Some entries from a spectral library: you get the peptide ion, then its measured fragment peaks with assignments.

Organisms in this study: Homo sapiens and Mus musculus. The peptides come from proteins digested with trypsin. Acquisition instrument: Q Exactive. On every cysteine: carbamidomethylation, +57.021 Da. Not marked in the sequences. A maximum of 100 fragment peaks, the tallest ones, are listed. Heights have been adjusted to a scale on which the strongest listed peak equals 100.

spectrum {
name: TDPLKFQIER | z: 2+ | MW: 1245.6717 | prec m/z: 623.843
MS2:
515.805, 100 = y8^2+
692.372, 40 = y5
820.466, 35 = y6
129.102, 32
239.094, 31
110.071, 21
183.149, 20 = internal-PL-CO
410.736, 19 = y6^2+
853.444, 17
86.097, 17 = imm. L/I
295.102, 16
225.042, 15
175.119, 15 = y1
1030.601, 15 = y8
211.143, 14 = internal-PL
217.082, 13 = b2
933.549, 12 = y7
299.060, 12
195.087, 12
314.134, 11 = b3
210.025, 11
167.055, 10
1108.604, 9
747.417, 9
294.154, 9
545.304, 9 = y4
189.087, 9 = a2
339.238, 8 = internal-PLK
369.120, 8
221.084, 8
200.103, 7
467.277, 7 = y7^2+
185.092, 7
393.223, 7
171.076, 7
852.446, 7
458.271, 5 = y7-H2O^2+
573.318, 5 = y9^2+
746.418, 5
136.075, 5
276.143, 5
101.071, 5 = imm. Q
952.506, 5
507.291, 4 = y8-NH3^2+
173.127, 4
614.830, 4
417.245, 4 = y3
675.411, 4
129.066, 4
934.535, 4
102.055, 3 = imm. E
120.081, 3 = imm. F
233.128, 3
951.503, 3
149.045, 3
201.123, 3
313.114, 3
374.212, 3
614.333, 3
130.086, 3
1051.584, 3
242.185, 3 = internal-LK
241.995, 3
158.092, 3 = y1-NH3
427.220, 3 = b4
147.112, 3
104.053, 3
261.123, 2
670.416, 2
176.018, 2
304.161, 2 = y2
143.117, 2
202.117, 2
399.224, 2 = a4
178.053, 2
212.021, 2
422.240, 2
171.112, 2
115.087, 2
586.812, 2
313.150, 2
604.374, 2
244.167, 2
459.267, 2
788.499, 2
243.993, 2
294.183, 2
486.310, 2 = internal-PLKF
459.169, 2
186.123, 2
197.091, 2
402.220, 2 = y6-NH3^2+
371.175, 2
803.436, 2 = y6-NH3
214.118, 2
441.246, 2
325.185, 2
522.604, 2
114.055, 2
87.056, 2
}
ID confidence: 0.99